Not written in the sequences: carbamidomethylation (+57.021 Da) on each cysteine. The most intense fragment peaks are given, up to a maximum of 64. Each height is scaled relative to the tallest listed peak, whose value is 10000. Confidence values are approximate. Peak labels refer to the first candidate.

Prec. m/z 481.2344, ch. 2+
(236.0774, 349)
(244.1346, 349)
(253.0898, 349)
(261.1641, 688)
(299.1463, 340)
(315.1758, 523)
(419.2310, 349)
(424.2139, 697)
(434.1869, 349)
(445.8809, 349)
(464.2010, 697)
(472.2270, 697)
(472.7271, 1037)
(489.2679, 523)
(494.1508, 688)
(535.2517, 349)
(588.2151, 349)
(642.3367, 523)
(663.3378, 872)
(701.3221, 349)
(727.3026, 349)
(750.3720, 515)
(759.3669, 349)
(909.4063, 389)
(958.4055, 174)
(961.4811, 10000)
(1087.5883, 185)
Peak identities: 489.2679 -> y4 | 663.3378 -> y6 +SS | 750.3720 -> y7 +S | 424.2139 -> y8++ +P | 588.2151 -> b6 | 701.3221 -> b7 +I | 244.1346 -> y2-NH3 | 472.2270 -> p-H2O++ | 472.7271 -> p-NH3++
Rank 1: NPSSSDINK, 0.90
Theoretical neutral mass: 960.4512 Da
Mass error: +3.1 ppm
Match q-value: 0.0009
Measured neutral mass: 960.454 Da
Order taken from the database: N8-K9

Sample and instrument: The peptides result from digestion with trypsin.